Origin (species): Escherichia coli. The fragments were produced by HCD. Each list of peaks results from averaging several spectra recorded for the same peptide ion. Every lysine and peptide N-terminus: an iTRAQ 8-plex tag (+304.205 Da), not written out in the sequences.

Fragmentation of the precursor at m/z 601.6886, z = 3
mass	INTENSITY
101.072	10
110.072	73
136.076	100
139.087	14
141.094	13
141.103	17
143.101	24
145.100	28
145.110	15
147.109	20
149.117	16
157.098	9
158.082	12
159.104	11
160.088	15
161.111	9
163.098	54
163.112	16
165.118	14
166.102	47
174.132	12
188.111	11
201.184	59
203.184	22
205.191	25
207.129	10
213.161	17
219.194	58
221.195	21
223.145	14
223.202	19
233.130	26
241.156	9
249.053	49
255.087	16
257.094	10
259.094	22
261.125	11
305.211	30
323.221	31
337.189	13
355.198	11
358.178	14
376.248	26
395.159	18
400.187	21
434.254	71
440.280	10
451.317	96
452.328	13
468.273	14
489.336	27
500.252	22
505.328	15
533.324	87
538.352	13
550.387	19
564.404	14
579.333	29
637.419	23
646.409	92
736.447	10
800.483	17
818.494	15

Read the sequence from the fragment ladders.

The neutral mass calculated from the precursor m/z 601.6886 and charge 3+ is 1802.044 Da.

y ladder, starting at 19.018 for water plus a proton, read from the C-terminus:
y1 451.317: +432.299 = K(+304.21)
y2 550.387: +99.070 = V
y3 637.419: +87.032 = S
y4 800.483: +163.064 = Y
Remaining mass between the last y ion and MH+: 1002.57 = a gap that this step does not resolve

b ions in order from the N-terminus, measured from a proton (1.007):
b1 434.254: +433.247 = E with the terminal +304.21
b2 533.324: +99.070 = V
b3 646.409: +113.085 = L/I

b 646.409 plus y 800.483 differs from the neutral mass plus two protons by 357.17 = a gap that this step does not resolve

Result: EVL[gap 357.17]YSVK, incomplete where a mass is shown. L stands for leucine or isoleucine, which have the same mass.

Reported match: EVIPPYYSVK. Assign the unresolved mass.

PPY accounts for the 357.17 gap (calc. 357.169).
Total: 1802.044 Da calculated, 1802.044 Da from the precursor.

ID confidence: confident
Assigned peaks: [(136.076, "imm Y"), (451.317, "y1"), (646.409, "b3"), (533.324, "b2"), (434.254, "b1"), (305.211, "whole tag"), (579.333, "y7²⁺"), (637.419, "y3"), (550.387, "y2"), (800.483, "y4"), (505.328, "a2"), (358.178, "PPY internal"), (452.328, "y1 iso1")]